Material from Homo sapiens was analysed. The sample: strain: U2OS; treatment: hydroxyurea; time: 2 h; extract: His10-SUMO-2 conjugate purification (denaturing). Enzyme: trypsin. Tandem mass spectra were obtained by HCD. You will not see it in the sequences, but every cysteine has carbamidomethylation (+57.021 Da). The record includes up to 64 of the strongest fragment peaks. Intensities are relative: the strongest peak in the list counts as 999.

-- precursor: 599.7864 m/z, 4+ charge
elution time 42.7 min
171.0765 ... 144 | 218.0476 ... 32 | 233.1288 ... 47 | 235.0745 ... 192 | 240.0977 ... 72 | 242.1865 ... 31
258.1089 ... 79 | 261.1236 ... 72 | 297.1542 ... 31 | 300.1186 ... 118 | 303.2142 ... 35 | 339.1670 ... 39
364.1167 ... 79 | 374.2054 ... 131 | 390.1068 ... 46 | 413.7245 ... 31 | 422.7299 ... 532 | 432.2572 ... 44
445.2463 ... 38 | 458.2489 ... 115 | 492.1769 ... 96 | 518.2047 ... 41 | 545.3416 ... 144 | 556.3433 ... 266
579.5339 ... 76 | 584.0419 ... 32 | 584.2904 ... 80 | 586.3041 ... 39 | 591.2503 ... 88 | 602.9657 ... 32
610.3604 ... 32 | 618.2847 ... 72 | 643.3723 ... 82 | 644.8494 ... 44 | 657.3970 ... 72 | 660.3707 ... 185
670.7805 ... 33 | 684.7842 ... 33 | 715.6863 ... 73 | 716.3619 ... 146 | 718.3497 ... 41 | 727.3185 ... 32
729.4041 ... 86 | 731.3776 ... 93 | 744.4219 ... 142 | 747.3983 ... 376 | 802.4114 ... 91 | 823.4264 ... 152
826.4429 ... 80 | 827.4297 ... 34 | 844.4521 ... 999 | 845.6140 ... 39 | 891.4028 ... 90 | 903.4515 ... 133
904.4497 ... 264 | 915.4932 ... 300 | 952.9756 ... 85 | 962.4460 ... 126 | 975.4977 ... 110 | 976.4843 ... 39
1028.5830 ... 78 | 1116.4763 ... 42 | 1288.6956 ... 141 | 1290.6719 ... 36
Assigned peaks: b2-64 (171.0765) | internal PY-28 (233.1288) | b2 (235.0745) | internal EQ-18 (240.0977) | internal EQ (258.1089) | internal PY (261.1236) | b3-64 (300.1186) | y2 (303.2142) | b3 (364.1167) | y6^2+ (374.2054) | internal CGGD (390.1068) | y7-18^2+ (413.7245) | y7^2+ (422.7299) | y3 (432.2572) | internal PYIA (445.2463) | y8^2+ (458.2489) | b4 (492.1769) | y4 (545.3416) | b5 (591.2503) | y11^2+ (644.8494) | y5 (660.3707) | b12^2+ (684.7842) | y6 (747.3983) | y15^2+ (823.4264) | y7-18 (826.4429) | y7-17 (827.4297) | y7 (844.4521) | y16^2+ (903.4515) | y8 (915.4932) | y17^2+ (952.9756) | y9 (1028.5830) | y11 (1288.6956)
Possible peptides:
- SM[Oxidation]EQVCGGDKPYIAPSDLERK	secure
PTMs: oxidation on M2
Calculated mass: 2395.1148 Da
Matched intensity: 66%
Bond coverage: 14 of 20
Source protein: Atlastin-2 (ATL2, Q8NHH9)
Protein positions: 397-417
Observed mass: 2395.116 Da
Residues whose order the peaks leave open: S1-M2, G7-K10, P11-Y12, R20-K21